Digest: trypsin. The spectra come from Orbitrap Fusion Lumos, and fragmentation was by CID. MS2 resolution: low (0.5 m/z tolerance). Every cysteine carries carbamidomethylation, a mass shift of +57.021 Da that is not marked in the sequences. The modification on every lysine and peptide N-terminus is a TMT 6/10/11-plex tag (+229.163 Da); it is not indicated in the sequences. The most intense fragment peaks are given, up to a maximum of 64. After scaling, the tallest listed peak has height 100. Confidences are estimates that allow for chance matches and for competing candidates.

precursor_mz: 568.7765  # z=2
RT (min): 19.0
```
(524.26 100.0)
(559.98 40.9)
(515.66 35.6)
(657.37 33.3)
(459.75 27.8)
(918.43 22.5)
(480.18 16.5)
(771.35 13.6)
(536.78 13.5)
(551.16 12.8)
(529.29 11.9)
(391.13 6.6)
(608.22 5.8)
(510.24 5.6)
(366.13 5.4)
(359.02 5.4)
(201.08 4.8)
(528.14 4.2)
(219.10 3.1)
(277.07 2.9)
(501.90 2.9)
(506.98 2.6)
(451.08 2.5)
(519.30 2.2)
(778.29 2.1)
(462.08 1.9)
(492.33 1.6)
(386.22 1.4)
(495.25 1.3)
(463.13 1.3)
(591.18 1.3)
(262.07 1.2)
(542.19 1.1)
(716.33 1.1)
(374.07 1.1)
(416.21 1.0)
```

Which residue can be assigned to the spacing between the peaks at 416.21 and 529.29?
The spacing of 113.08 matches leucine or isoleucine (L/I), whose residue mass is 113.08.

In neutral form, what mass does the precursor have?
M = (m/z − 1.00728) × 2 = 1135.538 Da.

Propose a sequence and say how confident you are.
EGLQNM[Oxidation]EA
Est. probability: 99%

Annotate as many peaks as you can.
219.10 → y2
366.13 → y3
480.18 → y4
608.22 → y5
778.29 → y7
416.21 → b2
529.29 → b3
657.37 → b4
771.35 → b5
918.43 → b6
201.08 → y2-H2O
559.98 → precursor-H2O^2